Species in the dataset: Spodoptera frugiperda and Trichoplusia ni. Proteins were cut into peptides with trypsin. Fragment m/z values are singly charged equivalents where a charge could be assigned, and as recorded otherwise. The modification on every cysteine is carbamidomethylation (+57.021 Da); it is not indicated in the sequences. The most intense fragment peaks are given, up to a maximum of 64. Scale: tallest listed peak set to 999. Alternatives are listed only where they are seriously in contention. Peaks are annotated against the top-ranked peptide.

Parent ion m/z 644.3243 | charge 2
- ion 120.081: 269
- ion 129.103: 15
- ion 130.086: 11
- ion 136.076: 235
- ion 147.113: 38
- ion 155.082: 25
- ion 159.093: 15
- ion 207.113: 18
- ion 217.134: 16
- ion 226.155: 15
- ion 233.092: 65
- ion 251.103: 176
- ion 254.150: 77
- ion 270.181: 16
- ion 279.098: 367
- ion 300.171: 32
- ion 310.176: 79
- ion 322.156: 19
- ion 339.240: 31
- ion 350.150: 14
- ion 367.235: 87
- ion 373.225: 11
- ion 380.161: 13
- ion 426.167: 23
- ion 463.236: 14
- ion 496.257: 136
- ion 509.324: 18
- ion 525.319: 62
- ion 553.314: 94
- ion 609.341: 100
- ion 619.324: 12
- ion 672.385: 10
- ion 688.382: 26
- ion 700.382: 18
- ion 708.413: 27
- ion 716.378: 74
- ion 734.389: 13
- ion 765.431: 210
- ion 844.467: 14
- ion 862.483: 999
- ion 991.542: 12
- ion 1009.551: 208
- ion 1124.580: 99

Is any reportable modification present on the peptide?
None.

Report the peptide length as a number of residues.
Length: 10 residues.

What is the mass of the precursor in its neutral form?
1286.634 Da, i.e. (m/z − 1.00728) × 2.

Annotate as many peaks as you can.
147.113 [y1 +K], 310.176 [y2 +Y], 496.257 [y3 +W], 609.341 [y4 +L], 708.413 [y5 +V], 765.431 [y6 +G], 862.483 [y7 +P], 1009.551 [y8 +F], 1124.580 [y9 +D], 279.098 [b2 +YD], 426.167 [b3 +F], 129.103 [y1-18], 130.086 [y1-17], 251.103 [a2], 155.082 [PG internal], 254.150 [PGV internal], 270.181 [GVL internal], 300.171 [LW internal], 322.156 [WY-28 internal], 350.150 [WY internal], 367.235 [PGVL internal], 463.236 [LWY internal], 553.314 [PGVLW internal], 716.378 [PGVLWY internal], 120.081 [imm. F], 136.076 [imm. Y], 159.093 [imm. W]

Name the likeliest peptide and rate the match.
YDFPGVLWYK
Confidence in the match: very strong, 99%

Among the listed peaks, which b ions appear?
b2 and b3.